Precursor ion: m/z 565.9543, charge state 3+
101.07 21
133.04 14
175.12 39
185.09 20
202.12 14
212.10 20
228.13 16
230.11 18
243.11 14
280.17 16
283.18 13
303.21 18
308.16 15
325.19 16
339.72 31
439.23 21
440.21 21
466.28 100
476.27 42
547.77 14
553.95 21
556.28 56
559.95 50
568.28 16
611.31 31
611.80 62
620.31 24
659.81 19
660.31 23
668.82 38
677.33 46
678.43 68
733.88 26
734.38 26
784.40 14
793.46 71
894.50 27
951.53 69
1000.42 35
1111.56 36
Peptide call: QTLNQC[+57.0215]GTDIVYKR 99%
Mods: carbamidomethylation on C6; Share of listed intensity explained: 91%; Cleavages seen: 13 of 13
Peaks accounted for:
101.07 21 a1
133.04 14 imm C(cam)
175.12 39 y1
185.09 20 none
202.12 14 a2
212.10 20 b2-H2O
228.13 16 internal LN
230.11 18 b2
243.11 14 internal NQ
280.17 16 none
283.18 13 y4^2
303.21 18 y2
308.16 15 none
325.19 16 b3-H2O
339.72 31 y5^2
439.23 21 b4-H2O
440.21 21 b4-NH3
466.28 100 y3
476.27 42 y8^2
547.77 14 y9-NH3^2
553.95 21 none
556.28 56 y9^2
559.95 50 parent-H2O^3
568.28 16 b5-NH3
611.31 31 y10-H2O^2
611.80 62 y10-NH3^2
620.31 24 y10^2
659.81 19 none
660.31 23 none
668.82 38 y11-NH3^2
677.33 46 y11^2
678.43 68 y5
733.88 26 y12^2
734.38 26 y12^2 M+1
784.40 14 y13^2
793.46 71 y6
894.50 27 y7
951.53 69 y8
1000.42 35 b9-H2O
1111.56 36 y9

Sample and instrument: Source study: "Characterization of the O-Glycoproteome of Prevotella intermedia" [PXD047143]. The sample was prepared from Prevotella intermedia ATCC 25611 = DSM 20706. Experimental condition: strain: ATCC 25611. The proteins were cleaved with trypsin. The instrument in this experiment was Orbitrap Fusion Lumos.